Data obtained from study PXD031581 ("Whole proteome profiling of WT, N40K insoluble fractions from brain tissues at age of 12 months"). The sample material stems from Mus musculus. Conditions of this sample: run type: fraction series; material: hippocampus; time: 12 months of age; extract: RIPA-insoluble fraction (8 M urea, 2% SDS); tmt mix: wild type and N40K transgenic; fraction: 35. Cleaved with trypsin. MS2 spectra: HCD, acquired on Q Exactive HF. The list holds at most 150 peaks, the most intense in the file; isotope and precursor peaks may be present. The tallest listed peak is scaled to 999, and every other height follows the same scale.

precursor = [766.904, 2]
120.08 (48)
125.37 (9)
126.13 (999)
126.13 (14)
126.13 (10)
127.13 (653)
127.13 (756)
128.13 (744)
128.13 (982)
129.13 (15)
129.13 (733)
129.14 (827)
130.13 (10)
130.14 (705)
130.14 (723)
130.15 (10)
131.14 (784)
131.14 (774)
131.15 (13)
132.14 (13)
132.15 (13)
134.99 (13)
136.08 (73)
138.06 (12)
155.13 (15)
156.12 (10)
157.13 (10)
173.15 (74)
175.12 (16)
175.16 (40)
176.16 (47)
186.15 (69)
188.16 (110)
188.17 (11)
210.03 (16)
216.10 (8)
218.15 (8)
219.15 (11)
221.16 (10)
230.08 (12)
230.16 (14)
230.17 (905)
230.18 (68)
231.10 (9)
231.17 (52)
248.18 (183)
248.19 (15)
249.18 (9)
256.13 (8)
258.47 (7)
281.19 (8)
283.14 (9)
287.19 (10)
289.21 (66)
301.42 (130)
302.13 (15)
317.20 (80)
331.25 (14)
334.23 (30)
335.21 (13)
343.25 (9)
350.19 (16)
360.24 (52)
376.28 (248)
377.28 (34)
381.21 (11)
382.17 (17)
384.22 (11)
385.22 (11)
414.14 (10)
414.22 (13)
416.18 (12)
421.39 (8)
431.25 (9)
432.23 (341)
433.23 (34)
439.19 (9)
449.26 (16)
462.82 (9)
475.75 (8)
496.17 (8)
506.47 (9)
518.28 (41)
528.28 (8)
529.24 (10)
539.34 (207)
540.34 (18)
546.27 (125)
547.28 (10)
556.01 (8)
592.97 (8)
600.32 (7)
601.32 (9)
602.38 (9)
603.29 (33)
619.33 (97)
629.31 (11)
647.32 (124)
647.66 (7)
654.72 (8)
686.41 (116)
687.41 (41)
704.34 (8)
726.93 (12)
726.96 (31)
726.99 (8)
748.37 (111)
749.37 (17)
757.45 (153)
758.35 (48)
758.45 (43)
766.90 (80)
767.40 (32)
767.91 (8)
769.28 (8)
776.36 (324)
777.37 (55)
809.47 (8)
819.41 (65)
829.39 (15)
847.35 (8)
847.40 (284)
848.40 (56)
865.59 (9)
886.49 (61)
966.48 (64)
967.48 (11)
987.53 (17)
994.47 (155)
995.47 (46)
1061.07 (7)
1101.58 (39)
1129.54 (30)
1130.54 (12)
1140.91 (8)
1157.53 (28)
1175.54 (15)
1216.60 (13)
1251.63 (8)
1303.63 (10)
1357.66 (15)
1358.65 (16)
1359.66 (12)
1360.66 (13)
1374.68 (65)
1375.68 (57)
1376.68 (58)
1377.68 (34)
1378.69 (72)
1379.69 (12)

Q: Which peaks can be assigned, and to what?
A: 376.28 (y1 +K[TMT6plex]) | 539.34 (y2 +Y) | 686.41 (y3 +F) | 757.45 (y4 +A) | 886.49 (y5 +E) | 987.53 (y6 +T) | 1101.58 (y7 +N) | 1216.60 (y8 +D) | 317.20 (b1 +[TMT6plex]-S) | 432.23 (b2 +D) | 546.27 (b3 +N) | 647.32 (b4 +T) | 776.36 (b5 +E) | 847.40 (b6 +A) | 994.47 (b7 +F) | 1157.53 (b8 +Y) | 414.22 (b2-H2O) | 529.24 (b3-NH3) | 629.31 (b4-H2O) | 758.35 (b5-H2O) | 829.39 (b6-H2O) | 289.21 (a1) | 518.28 (a3) | 619.33 (a4) | 748.37 (a5) | 819.41 (a6) | 966.48 (a7) | 1129.54 (a8) | 766.90 (parent(2+)) | 216.10 (internal NT) | 230.08 (internal DN) | 231.10 (internal TE) | 302.13 (internal TEA) | 416.18 (internal NTEA) | 120.08 (imm F) | 136.08 (imm Y) | 230.17 (intact tag) | 126.13 (reporter ion) | 126.13 (reporter ion) | 126.13 (reporter ion) | 127.13 (reporter ion) | 127.13 (reporter ion) | 128.13 (reporter ion) | 128.13 (reporter ion) | 129.13 (reporter ion) | 129.13 (reporter ion) | 129.14 (reporter ion) | 130.13 (reporter ion) | 130.14 (reporter ion) | 130.14 (reporter ion) | 130.15 (reporter ion) | 131.14 (reporter ion) | 131.14 (reporter ion) | 131.15 (reporter ion) | 132.14 (reporter ion isotope) | 132.15 (reporter ion isotope) | 231.17 (intact tag isotope) | 377.28 (y1 isotope) | 433.23 (b2 isotope) | 540.34 (y2 isotope) | 547.28 (b3 isotope) | 687.41 (y3 isotope) | 749.37 (a5 isotope) | 758.45 (y4 isotope) | 767.40 (parent(2+) isotope) | 767.91 (parent(2+) 2nd isotope) | 777.37 (b5 isotope) | 848.40 (b6 isotope) | 967.48 (a7 isotope) | 995.47 (b7 isotope) | 1130.54 (a8 isotope)

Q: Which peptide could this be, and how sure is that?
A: [TMT6plex]-SDNTEAFYK[TMT6plex]
Confidence: almost certain, 99%

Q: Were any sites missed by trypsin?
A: Zero missed sites.